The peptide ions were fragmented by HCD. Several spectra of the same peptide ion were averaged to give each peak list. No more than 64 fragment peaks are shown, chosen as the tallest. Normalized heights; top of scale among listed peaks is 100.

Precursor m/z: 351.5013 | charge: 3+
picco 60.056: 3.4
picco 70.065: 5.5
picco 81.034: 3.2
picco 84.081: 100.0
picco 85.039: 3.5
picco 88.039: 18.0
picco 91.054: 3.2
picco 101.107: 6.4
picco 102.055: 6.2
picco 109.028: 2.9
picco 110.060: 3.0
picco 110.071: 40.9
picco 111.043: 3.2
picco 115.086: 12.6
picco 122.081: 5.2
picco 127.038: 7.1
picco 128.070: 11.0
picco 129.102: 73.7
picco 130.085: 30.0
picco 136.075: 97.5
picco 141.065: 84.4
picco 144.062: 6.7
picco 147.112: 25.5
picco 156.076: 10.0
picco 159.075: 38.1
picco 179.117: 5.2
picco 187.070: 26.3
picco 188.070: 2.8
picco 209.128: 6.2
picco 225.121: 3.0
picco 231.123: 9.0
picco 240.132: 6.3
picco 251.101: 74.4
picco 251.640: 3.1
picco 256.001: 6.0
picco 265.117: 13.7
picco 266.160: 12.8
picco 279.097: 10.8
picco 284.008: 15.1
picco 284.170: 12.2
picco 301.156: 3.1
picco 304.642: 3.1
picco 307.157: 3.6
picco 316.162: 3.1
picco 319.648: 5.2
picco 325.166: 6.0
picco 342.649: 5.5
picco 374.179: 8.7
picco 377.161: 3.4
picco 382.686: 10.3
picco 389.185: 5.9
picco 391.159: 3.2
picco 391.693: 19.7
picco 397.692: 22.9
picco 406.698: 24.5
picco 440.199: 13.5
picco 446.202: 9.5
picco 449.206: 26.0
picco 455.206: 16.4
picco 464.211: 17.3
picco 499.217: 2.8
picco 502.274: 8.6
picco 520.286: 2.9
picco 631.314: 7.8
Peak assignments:
147.112  y1 +K
284.170  y2 +H
187.070  b2 +AD
129.102  y1-H2O
130.085  y1-NH3
266.160  y2-H2O
159.075  a2
84.081  imm K-NH3
88.039  imm D
101.107  imm K
102.055  imm E
110.071  imm H
136.075  imm Y
188.070  b2 M+1
Candidate: ADYEK[Hex]HK
Est. probability: 98%
Matched intensity: 47% | Backbone bonds with an ion: 3 of 6